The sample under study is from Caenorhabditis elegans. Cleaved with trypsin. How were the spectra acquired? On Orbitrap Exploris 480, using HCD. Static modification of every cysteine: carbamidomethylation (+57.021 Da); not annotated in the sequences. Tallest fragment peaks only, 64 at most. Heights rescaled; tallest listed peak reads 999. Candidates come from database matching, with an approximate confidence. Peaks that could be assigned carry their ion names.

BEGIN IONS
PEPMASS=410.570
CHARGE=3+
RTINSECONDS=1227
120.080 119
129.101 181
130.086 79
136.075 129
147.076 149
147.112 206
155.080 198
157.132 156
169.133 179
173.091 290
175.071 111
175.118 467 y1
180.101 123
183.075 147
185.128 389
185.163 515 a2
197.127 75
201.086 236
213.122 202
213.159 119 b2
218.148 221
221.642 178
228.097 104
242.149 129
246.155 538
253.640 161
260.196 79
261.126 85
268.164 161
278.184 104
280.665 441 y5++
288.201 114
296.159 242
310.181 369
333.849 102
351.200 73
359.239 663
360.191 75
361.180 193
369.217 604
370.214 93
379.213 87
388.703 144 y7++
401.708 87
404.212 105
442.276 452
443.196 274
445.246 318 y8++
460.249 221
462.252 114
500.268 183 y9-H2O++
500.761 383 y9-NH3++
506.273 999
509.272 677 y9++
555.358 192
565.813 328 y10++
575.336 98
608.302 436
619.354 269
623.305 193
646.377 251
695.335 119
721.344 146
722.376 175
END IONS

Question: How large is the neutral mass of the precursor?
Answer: The value is 1228.688 Da, the product of (m/z − 1.00728) and 3.

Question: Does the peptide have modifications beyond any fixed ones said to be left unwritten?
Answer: None to report.

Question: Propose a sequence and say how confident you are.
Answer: VLQLTDGATRR, probability 0.99

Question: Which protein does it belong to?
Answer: MICOS complex subunit MIC60-2 (immt-2, Q9XXN2), residues 609 to 619.

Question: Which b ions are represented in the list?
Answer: b2.